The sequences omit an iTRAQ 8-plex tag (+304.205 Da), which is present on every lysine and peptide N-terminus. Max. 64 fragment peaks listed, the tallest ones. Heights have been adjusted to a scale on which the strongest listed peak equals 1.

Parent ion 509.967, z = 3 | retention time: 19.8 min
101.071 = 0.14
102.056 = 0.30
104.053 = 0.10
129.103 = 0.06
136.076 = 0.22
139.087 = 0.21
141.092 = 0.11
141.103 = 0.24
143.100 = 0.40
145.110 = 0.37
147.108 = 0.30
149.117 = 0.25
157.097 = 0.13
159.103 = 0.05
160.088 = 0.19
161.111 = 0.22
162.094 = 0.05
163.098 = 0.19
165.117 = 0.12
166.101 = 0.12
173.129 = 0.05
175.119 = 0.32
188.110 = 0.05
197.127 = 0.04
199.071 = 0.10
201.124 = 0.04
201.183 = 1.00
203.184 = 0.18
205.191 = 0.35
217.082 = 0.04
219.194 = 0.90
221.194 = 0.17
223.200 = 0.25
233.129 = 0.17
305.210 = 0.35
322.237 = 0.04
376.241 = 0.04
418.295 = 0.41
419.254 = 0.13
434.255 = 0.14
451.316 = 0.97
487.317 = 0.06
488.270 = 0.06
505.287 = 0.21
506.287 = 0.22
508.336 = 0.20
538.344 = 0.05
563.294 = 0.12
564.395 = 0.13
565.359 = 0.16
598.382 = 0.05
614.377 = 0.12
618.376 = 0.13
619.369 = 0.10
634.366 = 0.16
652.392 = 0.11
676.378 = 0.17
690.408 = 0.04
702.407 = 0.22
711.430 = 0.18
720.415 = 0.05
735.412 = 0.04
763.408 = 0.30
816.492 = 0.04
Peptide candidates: {"ISEELSGGK": "99%"}
Modifications: only the fixed ones | Molecular formula: C52[13C]14H114N16[15N]2O22 | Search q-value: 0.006 | From protein: Actin-related protein 3 (A0A3Q1F841) | Taxon: Acanthochromis polyacanthus | Measured neutral mass: 1526.879 Da
Fragment ions: 102.056 = imm. E | 305.210 = tag ion | 418.295 = b1 | 451.316 = y1 | 487.317 = b2-H2O | 508.336 = y2 | 565.359 = y3 | 634.366 = b3 | 652.392 = y4 | 735.412 = a4 | 763.408 = b4

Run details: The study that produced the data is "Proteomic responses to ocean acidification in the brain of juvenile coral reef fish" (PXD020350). Sample from Acanthochromis polyacanthus. Sample details: material: whole brain; time: juvenile, 5 weeks old; extract: protein, tryptic peptides, SCX fractionated; mixed channels: control and elevated CO2 (short-term, long-term, inter-generational) for sensitive and tolerant parental phenotypes. Protein digestion was performed with trypsin. The instrument in this experiment was Q Exactive HF.